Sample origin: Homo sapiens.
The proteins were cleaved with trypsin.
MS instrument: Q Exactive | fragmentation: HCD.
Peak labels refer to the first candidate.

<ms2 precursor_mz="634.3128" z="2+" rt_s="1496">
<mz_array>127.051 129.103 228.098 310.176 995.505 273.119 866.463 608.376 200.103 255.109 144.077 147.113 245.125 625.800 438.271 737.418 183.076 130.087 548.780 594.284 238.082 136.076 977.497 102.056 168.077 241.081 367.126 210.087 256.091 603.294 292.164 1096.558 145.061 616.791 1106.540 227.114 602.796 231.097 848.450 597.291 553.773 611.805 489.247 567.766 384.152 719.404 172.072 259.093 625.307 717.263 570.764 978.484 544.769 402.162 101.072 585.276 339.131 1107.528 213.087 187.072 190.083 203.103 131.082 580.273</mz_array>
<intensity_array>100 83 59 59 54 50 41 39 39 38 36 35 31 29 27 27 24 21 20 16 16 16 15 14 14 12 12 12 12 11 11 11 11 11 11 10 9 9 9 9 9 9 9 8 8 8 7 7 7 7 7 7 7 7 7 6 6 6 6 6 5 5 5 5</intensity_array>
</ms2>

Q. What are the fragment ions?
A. 147.113 y1 | 310.176 y2 | 438.271 y3 | 608.376 y5 | 737.418 y6 | 866.463 y7 | 995.505 y8 | 1096.558 y9 | 548.780 y9²⁺ | 172.072 b1 | 273.119 b2 | 402.162 b3 | 717.263 b6 | 129.103 y1-H2O | 130.087 y1-NH3 | 292.164 y2-H2O | 719.404 y6-H2O | 848.450 y7-H2O | 977.497 y8-H2O | 978.484 y8-NH3 | 489.247 y8-H2O²⁺ | 255.109 b2-H2O | 256.091 b2-NH3 | 384.152 b3-H2O | 144.077 a1 | 245.125 a2 | 625.307 parent-H2O²⁺ | 625.800 parent-NH3²⁺ | 187.072 int. EG | 203.103 int. TE-CO | 213.087 int. TE-H2O | 231.097 int. TE | 241.081 int. EE-H2O | 259.093 int. EE | 102.056 imm E | 136.076 imm Y

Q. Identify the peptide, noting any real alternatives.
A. (cam)-NTEEEGLKYK (85%)